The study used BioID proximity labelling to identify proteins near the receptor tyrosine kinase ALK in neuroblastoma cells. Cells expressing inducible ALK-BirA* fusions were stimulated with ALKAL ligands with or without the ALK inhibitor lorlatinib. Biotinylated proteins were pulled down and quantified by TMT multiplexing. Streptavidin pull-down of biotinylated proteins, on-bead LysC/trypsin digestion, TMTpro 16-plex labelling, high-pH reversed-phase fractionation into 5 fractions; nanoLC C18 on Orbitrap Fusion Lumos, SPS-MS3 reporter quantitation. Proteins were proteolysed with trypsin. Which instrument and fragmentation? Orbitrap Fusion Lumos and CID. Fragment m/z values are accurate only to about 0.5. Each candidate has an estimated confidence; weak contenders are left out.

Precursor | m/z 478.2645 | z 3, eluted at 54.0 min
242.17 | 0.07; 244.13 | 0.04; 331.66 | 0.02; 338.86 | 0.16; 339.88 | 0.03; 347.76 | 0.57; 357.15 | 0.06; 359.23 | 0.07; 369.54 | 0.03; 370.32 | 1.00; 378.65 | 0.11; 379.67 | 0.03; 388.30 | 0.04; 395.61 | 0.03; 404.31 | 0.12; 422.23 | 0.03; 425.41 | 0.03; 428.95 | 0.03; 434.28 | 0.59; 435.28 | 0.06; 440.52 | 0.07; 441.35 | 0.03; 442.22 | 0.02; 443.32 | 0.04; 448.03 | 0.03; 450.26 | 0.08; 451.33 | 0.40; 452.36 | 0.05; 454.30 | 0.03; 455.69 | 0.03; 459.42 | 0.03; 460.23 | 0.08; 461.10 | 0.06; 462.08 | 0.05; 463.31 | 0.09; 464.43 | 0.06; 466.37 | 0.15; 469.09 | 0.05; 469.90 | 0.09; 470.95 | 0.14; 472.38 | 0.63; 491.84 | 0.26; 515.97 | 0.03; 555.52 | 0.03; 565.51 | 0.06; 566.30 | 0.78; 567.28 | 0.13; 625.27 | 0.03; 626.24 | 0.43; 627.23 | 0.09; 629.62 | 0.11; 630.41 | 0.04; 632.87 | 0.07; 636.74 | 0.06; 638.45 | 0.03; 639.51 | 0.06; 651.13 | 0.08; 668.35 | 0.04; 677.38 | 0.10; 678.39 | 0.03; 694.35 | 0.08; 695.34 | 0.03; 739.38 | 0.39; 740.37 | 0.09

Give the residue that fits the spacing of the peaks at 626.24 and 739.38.
The two peaks differ by 113.14; this matches leucine or isoleucine (L/I), residue mass 113.08.

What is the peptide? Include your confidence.
(tmtpro)-C(mmts)TALQDK(tmtpro)
Confidence: firm, 99%

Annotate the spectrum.
y3(2+) = 347.76 | b4(2+) = 370.32 | y4(2+) = 404.31 | b5(2+) = 434.28 | y1 = 451.33 | y1+i = 452.36 | parent-H2O(3+) = 472.38 | b6(2+) = 491.84 | y2 = 566.30 | y2+i = 567.28 | b3 = 626.24 | b3+i = 627.23 | y3-NH3 = 677.38 | y3-NH3+i = 678.39 | y3 = 694.35 | y3+i = 695.34 | b4 = 739.38 | b4+i = 740.37

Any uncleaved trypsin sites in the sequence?
Zero.

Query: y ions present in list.
y1, y2, y3 and y4.